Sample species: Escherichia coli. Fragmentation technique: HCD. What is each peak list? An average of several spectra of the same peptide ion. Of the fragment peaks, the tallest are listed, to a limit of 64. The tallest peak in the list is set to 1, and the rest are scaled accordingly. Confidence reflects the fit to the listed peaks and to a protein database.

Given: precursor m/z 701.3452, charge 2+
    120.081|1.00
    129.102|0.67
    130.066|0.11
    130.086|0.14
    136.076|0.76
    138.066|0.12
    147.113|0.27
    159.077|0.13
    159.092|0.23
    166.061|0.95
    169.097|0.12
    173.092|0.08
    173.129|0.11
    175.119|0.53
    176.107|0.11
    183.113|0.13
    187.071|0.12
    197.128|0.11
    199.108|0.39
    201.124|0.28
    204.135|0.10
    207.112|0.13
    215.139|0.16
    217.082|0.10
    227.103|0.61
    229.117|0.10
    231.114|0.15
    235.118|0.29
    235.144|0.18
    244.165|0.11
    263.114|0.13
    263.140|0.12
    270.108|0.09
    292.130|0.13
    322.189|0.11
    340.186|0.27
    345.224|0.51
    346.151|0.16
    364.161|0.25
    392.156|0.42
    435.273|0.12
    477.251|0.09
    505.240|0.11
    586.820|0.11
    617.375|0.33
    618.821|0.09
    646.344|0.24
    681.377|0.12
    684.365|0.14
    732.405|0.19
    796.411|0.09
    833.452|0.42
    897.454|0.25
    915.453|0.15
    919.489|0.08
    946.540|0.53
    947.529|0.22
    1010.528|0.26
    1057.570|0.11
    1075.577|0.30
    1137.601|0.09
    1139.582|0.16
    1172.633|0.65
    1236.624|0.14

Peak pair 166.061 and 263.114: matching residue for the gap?
Observed difference: 97.053. Matching residue: proline (P). Residue mass: 97.053.

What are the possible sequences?
(+27.99)-HPELTDM(+15.99)VIFR
ID confidence: near certain

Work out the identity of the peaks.
imm F 120.081, a1 138.066, b1 166.061, y1 175.119, a2 235.118, b2 263.114, y2 322.189, PEL internal 340.186, a3 364.161, b3 392.156, y3 435.273, a4 477.251, b4 505.240, y10-CH4SO++ 586.820, y5-CH4SO 617.375, y10++ 618.821, y5 681.377, y6-CH4SO 732.405, y6 796.411, y7-CH4SO 833.452, y7 897.454, y8-CH4SO 946.540, y8-CH4SO iso1 947.529, y8 1010.528, y9-CH4SO 1075.577, y9 1139.582, y10-CH4SO 1172.633, y10 1236.624

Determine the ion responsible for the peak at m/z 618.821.
m/z 618.821, ion y10++, the last 10 residues (PELTDMVIFR), charge 2+.